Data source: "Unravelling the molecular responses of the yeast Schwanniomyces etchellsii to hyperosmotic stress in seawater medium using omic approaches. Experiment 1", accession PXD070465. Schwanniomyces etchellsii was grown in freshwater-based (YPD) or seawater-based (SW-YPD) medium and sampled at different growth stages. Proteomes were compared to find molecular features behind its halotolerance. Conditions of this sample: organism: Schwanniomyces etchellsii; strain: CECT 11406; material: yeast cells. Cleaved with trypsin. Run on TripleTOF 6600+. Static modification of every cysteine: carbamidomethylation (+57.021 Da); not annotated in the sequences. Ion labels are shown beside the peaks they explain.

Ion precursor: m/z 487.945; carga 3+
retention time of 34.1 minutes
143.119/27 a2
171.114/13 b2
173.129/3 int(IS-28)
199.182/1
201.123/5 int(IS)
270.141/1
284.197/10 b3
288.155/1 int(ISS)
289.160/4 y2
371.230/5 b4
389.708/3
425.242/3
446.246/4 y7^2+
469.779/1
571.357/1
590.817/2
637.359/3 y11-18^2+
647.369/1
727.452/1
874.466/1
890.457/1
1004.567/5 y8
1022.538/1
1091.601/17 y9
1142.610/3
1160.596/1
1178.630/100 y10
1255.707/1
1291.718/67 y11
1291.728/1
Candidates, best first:
1. GLISSILGRFENR | 99%
Modifications: none
Elemental formula: C64H108N20O19
Calculated monoisotopic mass: 1460.8100 Da
Matched intensity: 91%
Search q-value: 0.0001